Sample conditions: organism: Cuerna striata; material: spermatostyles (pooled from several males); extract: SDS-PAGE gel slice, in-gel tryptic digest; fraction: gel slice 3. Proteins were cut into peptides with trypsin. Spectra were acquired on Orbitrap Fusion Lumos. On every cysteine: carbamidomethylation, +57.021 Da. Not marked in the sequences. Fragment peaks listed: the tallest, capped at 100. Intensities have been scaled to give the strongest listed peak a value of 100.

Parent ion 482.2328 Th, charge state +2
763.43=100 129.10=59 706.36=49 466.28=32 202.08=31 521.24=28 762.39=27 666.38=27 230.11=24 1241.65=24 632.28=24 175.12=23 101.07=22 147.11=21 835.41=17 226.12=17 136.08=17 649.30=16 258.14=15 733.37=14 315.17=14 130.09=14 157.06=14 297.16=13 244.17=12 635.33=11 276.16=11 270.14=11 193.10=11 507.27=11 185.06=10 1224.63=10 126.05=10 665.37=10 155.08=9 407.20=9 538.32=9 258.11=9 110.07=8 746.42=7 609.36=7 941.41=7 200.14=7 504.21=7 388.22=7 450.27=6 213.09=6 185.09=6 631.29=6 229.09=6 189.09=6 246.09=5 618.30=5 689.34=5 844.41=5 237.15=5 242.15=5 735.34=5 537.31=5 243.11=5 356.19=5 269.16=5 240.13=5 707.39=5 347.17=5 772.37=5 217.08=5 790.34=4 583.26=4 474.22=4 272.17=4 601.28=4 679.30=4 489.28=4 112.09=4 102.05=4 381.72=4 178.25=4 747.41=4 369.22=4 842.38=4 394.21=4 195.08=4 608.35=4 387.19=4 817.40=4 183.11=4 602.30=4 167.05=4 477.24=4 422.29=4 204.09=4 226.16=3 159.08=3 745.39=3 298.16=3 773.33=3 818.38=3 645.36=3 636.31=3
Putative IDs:
1. SNLQNMEK	99%
Mass error: +2.0 ppm
Matched intensity: 29%
From protein: V-type proton ATPase subunit C (g.38408, A0A1B6EYU4)
Location: 148-155
Measured neutral mass: 962.451 Da
Order not shown by the fragments: S1-N2
Fragment assignments:
imm E: 102.05
y1-H2O: 129.10
y1-NH3: 130.09
y1: 147.11
b2-NH3: 185.06
b2: 202.08
y2-H2O: 258.14
y2: 276.16
b3-H2O: 297.16
b3: 315.17
internal NLQ: 356.19
y3: 407.20
y4-NH3: 504.21
y4: 521.24
y5-H2O: 631.29
y5-NH3: 632.28
y5: 649.30
y6: 762.39